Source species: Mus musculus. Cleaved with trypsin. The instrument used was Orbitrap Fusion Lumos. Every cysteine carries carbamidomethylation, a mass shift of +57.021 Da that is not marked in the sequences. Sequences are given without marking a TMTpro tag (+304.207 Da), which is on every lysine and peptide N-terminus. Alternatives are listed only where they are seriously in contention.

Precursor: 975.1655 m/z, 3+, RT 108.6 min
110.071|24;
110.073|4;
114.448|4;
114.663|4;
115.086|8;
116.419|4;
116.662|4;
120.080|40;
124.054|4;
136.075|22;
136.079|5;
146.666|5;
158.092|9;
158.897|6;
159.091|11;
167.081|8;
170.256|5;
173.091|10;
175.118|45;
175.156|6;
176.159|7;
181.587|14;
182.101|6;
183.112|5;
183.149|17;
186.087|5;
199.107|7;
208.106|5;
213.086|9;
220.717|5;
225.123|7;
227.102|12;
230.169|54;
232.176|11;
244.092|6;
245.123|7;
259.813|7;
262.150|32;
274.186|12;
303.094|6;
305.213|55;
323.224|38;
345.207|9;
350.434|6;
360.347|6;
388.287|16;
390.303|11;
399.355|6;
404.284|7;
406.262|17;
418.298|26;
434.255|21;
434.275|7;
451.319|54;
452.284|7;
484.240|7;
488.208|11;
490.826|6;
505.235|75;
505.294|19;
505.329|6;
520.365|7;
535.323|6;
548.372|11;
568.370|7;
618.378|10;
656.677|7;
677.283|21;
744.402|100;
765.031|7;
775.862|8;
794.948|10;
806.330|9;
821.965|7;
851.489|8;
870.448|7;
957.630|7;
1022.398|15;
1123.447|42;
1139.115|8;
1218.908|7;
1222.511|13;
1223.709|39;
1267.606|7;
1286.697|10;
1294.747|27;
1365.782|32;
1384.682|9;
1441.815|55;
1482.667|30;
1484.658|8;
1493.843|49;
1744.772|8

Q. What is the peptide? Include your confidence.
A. EALKEFDFLVTSEEGDNESR
Probability correct: 0.99
Runners-up: none

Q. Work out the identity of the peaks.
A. 175.118 y1 +R, 262.150 y2 +S, 505.235 y4 +NE, 677.283 y6 +GD, 806.330 y7 +E, 1022.398 y9 +SE, 1123.447 y10 +T, 1222.511 y11 +V, 1482.667 y13 +FL, 1744.772 y15 +FD, 434.255 b1 +E, 505.294 b2 +A, 618.378 b3 +L, 1441.815 b7, 794.948 b8^2 +F, 851.489 b9^2 +L, 158.092 y1-NH3, 245.123 y2-NH3, 488.208 y4-NH3, 406.262 a1, 120.080 immonium F, 305.213 tag ion

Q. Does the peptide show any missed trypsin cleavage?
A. 1; cleavage was missed after K4.

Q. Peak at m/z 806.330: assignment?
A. m/z 806.330 is labelled y7, which refers to the last 7 residues (EGDNESR), charge 1+.

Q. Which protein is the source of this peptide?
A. Striatin (Strn, O55106), residues 283 to 302.